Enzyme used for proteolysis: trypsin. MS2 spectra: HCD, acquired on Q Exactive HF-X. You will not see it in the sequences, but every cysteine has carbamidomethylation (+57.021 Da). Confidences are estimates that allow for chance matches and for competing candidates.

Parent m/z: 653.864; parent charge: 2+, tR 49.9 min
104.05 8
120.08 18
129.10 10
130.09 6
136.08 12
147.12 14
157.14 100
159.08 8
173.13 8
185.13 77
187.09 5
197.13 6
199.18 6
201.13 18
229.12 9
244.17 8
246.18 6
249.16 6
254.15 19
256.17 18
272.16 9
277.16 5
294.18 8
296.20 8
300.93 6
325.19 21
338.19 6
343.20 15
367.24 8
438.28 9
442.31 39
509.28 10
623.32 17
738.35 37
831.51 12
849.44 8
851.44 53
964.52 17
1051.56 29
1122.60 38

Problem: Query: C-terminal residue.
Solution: K, lysine.

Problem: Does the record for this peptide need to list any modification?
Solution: No, none.

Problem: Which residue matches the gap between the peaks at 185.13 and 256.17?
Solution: With a residue mass of 71.04, alanine (A) matches the gap of 71.04.

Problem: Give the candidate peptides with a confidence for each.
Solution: AIASLIDNSQFK - 0.99

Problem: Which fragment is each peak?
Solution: 157.14 [a2], 185.13 [b2], 851.44 [y7], 1122.60 [y10], 738.35 [y6], 1051.56 [y9], 325.19 [b4-H2O], 254.15 [internal IAS-H2O], 256.17 [b3], 120.08 [F immonium], 201.13 [internal SL], 623.32 [y5], 964.52 [y8], 343.20 [b4], 147.12 [y1], 129.10 [y1-H2O], 509.28 [y4], 229.12 [internal ID], 272.16 [internal IAS], 438.28 [b5-H2O], 294.18 [y2], 173.13 [internal SL-CO], 159.08 [internal AS], 130.09 [y1-NH3], 277.16 [y2-NH3]

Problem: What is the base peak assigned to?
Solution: m/z 157.14 = a2; the first 2 residues (AI), charge 1+, minus CO.

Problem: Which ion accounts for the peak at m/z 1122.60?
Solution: You are looking at y10 at m/z 1122.60, which corresponds to the last 10 residues (ASLIDNSQFK), charge 1+.

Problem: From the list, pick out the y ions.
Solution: y1, y2, y4, y5, y6, y7, y8, y9 and y10.

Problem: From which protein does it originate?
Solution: Arginine repressor (argR, A0A1D2LVQ4, Brochothrix thermosphacta), residues 105 to 116.